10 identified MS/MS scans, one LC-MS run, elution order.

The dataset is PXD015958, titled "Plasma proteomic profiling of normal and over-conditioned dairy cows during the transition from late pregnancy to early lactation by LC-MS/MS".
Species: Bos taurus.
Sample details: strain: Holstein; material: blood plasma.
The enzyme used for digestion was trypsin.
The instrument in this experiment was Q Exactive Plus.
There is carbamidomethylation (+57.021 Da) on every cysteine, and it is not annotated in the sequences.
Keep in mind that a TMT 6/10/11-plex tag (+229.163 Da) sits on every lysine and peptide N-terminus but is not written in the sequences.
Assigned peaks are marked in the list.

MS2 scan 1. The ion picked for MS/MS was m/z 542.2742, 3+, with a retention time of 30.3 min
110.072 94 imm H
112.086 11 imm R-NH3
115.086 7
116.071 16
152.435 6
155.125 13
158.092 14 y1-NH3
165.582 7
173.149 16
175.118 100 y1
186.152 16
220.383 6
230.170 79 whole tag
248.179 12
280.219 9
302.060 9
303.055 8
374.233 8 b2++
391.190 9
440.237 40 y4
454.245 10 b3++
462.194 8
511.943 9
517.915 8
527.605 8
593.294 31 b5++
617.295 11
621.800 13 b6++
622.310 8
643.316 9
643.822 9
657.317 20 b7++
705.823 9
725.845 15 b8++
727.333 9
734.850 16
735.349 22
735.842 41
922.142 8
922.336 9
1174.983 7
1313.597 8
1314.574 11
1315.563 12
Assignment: KCCYDGAHR, very high, 99%
Share of listed intensity explained: 55% | Neutral mass: 1623.801 Da | Order not fixed by the main ion series: K1-C2, Y4-D5

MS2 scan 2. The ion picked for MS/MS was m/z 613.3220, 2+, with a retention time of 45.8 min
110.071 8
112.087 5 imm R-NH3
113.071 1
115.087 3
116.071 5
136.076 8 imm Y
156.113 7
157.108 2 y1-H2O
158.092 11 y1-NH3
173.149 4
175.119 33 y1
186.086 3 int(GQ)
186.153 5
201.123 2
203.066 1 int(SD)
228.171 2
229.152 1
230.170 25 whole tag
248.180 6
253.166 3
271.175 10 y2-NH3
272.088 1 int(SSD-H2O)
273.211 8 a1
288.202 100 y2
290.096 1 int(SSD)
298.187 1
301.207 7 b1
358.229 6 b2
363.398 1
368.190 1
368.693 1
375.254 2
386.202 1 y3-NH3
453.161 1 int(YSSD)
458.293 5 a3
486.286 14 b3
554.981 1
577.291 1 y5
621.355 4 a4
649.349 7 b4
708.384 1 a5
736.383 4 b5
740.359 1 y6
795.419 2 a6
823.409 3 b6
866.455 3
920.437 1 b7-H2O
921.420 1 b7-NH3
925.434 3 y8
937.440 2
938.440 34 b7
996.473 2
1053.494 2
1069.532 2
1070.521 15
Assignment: AGQYSSDLR, very high, 99%
Share of listed intensity explained: 79% | Neutral mass: 1224.629 Da | Order not fixed by the main ion series: none

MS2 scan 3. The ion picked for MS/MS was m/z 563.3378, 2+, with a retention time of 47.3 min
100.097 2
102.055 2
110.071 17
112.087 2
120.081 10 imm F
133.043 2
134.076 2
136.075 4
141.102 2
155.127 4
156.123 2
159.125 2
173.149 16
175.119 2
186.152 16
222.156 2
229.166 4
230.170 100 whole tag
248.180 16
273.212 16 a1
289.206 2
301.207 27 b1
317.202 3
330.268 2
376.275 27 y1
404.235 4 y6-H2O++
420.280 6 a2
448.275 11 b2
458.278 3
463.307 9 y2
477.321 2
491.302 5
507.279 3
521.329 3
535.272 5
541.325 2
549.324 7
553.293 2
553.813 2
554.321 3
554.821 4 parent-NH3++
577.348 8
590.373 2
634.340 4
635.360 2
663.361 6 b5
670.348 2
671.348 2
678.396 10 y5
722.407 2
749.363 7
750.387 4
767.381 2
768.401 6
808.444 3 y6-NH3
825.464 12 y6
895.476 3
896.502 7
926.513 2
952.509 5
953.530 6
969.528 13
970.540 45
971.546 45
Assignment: AFASGSK, high, 90%
Share of listed intensity explained: 44% | Protein: Zinc finger protein 345 (ZNF345, Q3SYV7) | Neutral mass: 1124.661 Da | Order not fixed by the main ion series: A3-G5

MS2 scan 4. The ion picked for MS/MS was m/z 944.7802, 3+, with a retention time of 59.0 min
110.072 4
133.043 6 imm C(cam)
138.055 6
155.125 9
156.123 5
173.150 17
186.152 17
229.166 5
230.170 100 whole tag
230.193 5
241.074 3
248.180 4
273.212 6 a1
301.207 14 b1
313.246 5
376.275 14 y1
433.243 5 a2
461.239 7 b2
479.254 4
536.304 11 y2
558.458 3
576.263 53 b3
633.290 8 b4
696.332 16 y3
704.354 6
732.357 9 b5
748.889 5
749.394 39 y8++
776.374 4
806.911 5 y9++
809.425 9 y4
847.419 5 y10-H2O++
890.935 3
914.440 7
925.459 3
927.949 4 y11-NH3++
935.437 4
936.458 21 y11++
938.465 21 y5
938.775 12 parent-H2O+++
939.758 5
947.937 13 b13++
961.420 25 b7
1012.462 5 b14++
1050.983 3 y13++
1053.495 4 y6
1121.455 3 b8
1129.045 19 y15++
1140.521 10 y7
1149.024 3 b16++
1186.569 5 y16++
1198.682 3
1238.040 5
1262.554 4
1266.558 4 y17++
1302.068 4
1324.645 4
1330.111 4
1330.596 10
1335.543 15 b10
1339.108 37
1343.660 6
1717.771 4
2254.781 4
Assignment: ACDGVNDCVDKSDELCCK, very high, 99%
Share of listed intensity explained: 69% | Protein: Complement factor I (CFI, A0A3Q1MIF4) | Neutral mass: 2831.319 Da | Order not fixed by the main ion series: N6-D7

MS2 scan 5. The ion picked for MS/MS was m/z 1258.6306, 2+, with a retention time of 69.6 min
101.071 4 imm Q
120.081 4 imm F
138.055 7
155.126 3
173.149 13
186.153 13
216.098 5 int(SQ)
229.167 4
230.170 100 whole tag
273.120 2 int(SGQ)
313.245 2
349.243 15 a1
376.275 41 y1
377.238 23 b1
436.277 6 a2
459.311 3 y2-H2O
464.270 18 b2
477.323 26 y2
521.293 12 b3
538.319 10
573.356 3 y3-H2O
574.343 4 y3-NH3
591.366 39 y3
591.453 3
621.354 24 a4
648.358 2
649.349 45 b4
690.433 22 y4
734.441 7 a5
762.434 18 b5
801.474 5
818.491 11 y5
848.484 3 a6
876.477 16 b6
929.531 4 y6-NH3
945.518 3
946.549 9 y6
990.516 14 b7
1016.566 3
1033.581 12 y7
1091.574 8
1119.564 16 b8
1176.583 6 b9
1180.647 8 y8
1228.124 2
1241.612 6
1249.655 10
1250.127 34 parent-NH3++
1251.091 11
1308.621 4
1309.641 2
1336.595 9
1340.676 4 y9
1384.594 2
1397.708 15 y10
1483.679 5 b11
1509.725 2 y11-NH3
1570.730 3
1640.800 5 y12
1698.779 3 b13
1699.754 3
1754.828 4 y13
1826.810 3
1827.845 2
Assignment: FSGQLNNEGCFSQQVNTK, very high, 99%
Share of listed intensity explained: 82% | Protein: Alpha-2-macroglobulin variant 23 (A2M, K4JF16) | Neutral mass: 2515.247 Da | Order not fixed by the main ion series: none

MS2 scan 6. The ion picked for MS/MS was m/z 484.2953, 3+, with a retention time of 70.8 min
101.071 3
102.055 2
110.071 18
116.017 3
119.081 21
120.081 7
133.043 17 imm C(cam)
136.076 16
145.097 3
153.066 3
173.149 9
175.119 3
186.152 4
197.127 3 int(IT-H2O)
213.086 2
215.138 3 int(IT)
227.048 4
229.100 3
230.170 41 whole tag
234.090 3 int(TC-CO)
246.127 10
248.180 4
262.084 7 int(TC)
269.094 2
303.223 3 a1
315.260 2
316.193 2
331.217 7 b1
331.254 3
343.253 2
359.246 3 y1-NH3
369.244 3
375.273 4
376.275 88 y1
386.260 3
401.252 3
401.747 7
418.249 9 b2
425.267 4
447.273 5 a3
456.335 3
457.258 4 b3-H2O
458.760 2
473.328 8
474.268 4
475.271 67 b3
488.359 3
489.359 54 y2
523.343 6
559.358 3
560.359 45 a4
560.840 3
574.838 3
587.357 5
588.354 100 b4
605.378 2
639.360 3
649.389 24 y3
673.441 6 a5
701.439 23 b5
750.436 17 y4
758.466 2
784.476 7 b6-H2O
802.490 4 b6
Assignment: TSGLITCLK, very high, 99%
Share of listed intensity explained: 73% | Protein: Complement factor H (CFH, Q28085) | Neutral mass: 1449.864 Da | Order not fixed by the main ion series: none

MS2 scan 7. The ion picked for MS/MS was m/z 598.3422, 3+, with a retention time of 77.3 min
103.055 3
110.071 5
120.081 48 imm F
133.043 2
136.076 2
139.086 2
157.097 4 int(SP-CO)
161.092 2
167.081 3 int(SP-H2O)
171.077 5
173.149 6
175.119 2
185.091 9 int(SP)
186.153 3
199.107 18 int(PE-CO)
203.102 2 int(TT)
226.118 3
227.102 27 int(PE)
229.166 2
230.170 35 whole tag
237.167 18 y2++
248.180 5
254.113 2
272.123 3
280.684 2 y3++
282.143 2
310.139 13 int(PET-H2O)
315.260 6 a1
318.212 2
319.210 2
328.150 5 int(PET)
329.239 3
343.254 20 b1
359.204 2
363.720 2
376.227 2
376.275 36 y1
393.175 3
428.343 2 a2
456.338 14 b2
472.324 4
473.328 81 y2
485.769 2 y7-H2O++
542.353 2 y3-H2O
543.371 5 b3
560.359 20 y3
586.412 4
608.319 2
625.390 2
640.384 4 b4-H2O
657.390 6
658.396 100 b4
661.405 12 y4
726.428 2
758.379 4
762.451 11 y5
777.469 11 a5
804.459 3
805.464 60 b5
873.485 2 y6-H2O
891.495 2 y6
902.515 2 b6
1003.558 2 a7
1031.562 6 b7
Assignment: LISDFPETTSPK, very high, 99%
Share of listed intensity explained: 86% | Neutral mass: 1792.005 Da | Order not fixed by the main ion series: none

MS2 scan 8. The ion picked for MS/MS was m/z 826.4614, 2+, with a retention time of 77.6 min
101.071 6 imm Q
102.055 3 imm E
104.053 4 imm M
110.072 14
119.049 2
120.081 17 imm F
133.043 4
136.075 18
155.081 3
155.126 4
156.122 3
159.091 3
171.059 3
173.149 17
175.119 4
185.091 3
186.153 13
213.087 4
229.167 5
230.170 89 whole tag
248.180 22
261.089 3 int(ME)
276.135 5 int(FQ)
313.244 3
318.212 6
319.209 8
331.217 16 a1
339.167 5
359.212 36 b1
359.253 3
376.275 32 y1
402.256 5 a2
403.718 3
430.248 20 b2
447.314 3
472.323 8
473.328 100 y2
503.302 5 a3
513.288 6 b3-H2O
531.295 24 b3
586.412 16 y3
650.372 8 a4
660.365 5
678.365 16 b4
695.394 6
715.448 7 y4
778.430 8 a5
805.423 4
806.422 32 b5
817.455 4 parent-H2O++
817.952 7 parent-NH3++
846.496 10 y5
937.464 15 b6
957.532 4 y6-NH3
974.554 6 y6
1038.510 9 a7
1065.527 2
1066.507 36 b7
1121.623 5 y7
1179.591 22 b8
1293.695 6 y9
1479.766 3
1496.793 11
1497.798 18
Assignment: EATFQMELPK, very high, 99%
Share of listed intensity explained: 74% | Protein: Inter-alpha-trypsin inhibitor heavy chain H4 (ITIH4, Q3T052) | Neutral mass: 1650.908 Da | Order not fixed by the main ion series: none

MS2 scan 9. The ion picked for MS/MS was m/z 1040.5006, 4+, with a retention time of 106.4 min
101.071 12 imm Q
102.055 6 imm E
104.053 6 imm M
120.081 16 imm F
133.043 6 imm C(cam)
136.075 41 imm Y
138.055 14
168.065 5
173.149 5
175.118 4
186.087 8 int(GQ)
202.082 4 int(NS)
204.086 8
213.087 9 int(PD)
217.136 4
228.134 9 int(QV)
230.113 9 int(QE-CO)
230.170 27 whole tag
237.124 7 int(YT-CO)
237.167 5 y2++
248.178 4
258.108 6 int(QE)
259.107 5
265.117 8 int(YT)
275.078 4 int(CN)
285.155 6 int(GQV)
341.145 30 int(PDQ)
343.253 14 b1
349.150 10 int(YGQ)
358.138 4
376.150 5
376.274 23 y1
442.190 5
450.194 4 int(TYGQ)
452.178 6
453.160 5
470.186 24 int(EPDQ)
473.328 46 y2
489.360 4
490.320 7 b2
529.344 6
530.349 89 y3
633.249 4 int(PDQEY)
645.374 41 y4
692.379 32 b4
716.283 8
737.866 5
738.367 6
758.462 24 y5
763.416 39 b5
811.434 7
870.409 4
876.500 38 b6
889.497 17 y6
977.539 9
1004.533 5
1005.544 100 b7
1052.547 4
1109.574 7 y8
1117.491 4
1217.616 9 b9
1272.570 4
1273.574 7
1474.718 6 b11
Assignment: IFSDALEPDQEYTYGQVVQFECNSGYMLDGPK, very high, 99%
Share of listed intensity explained: 84% | Protein: Complement factor H (CFH, Q28085) | Neutral mass: 4157.973 Da | Order not fixed by the main ion series: S3-D4, P8-D9, Q10-E11, Y12-S24, G25-Y26

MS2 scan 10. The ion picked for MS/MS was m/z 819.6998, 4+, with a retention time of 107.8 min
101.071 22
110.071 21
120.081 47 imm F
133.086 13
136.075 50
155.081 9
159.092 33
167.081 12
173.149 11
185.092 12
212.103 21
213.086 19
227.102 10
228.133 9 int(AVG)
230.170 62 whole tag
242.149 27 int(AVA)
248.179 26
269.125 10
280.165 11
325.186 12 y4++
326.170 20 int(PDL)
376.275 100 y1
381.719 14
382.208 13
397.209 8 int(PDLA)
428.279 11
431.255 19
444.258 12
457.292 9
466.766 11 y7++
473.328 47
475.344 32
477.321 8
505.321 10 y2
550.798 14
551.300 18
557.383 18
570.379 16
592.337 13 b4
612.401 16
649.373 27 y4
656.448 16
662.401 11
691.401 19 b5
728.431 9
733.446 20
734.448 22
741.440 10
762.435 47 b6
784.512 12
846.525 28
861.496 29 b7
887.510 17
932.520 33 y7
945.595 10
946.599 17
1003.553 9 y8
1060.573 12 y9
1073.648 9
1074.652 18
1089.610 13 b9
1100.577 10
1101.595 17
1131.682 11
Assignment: FGSAVAVLDFNVDGVPDLAVGAPSVGSEK, high, 90%
Share of listed intensity explained: 40% | Protein: Phosphatidylinositol-glycan-specific phospholipase D (GPLD1, P80109) | Neutral mass: 3274.770 Da | Order not fixed by the main ion series: F1-A4, L8-D9, F10-V20, P23-V25, G26-S27